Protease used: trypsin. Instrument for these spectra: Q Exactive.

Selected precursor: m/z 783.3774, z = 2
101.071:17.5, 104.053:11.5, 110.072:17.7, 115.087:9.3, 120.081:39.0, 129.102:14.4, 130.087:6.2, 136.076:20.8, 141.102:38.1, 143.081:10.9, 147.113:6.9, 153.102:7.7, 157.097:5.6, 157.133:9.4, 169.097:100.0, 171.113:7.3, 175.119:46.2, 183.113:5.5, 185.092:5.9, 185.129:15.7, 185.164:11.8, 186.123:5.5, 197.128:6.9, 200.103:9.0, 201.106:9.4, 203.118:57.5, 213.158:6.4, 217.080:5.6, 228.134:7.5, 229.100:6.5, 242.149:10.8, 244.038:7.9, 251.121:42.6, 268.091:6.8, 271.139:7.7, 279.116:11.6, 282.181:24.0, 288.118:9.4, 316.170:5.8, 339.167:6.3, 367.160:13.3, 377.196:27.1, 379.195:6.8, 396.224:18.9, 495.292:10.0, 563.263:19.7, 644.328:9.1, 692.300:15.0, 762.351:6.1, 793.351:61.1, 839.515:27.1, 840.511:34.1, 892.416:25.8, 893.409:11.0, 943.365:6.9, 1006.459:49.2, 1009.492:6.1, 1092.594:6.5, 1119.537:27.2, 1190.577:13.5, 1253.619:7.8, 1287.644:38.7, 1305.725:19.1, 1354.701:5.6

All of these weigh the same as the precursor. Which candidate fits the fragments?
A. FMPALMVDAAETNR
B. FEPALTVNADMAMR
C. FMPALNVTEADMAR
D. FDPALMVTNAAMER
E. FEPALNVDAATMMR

FMPALNVTEADMAR, option C. b and y ion matches: 7 for A, 2 for B, 12 for C, 1 for D and 1 for E.

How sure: firm
Marked peaks: immonium M at 104.053, immonium F at 120.081, y1 at 175.119, a2 at 251.121, b2 at 279.116, PAL internal at 282.181, y3 at 377.196, PALN internal at 396.224, PALNV internal at 495.292, y5 at 563.263, y12++ at 644.328, y6 at 692.300, y7 at 793.351, y8 at 892.416, y9 at 1006.459, y10 at 1119.537, y11 at 1190.577, y12 at 1287.644